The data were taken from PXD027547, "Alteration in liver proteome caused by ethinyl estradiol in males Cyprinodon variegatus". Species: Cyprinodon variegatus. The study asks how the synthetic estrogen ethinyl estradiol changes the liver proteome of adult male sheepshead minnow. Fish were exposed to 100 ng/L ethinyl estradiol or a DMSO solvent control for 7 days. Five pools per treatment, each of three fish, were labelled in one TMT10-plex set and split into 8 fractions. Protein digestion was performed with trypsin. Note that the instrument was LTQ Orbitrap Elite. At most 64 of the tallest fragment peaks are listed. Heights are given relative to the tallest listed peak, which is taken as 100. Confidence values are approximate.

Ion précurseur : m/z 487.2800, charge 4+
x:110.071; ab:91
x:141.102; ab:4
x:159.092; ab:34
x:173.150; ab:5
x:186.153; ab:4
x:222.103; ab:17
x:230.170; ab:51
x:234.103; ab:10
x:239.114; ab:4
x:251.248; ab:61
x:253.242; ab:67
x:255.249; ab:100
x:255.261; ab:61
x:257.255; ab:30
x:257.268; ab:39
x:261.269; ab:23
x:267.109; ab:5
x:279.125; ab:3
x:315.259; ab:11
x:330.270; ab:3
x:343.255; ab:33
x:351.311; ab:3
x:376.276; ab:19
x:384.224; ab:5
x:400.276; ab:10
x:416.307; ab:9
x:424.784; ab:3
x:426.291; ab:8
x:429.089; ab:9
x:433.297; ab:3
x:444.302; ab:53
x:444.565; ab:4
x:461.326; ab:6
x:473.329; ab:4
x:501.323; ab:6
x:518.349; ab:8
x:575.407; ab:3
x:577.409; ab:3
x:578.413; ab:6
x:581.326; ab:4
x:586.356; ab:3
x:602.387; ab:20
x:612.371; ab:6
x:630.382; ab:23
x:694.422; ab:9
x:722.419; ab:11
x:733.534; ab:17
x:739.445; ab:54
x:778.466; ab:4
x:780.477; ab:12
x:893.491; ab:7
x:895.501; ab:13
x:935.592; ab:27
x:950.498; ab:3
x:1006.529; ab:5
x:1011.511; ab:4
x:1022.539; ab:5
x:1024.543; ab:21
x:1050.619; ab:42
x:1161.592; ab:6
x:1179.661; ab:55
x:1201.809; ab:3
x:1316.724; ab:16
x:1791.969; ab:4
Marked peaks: 376.276 y1 +K[TMT6plex], 733.534 y2 +K[TMT6plex], 424.784 y3 2+ +D, 935.592 y4 +S, 1050.619 y5 +D, 1179.661 y6 +E, 1316.724 y7 +H, 343.255 b1 +[TMT6plex]-L, 444.302 b2 +T, 630.382 b3 +W, 384.224 b4 2+ +H, 1011.511 b6 +ED, 581.326 y6-H2O 2+, 426.291 b2-H2O, 612.371 b3-H2O, 315.259 a1, 416.307 a2, 602.387 a3, 239.114 internal-HE-CO, 267.109 internal-HE, 110.071 immonium H, 159.092 immonium W, 230.170 cleaved tag
Suggested sequence: [TMT6plex]-LTWHEDSDK[TMT6plex]K[TMT6plex]
P(correct): 0.99
Formula: C79[13C]12H143N18[15N]3O25 | Calculated monoisotopic mass: 1945.0878 Da | Precursor mass error: +1.6 ppm | Matched intensity: 45% | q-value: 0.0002 | Precursor neutral mass: 1945.091 Da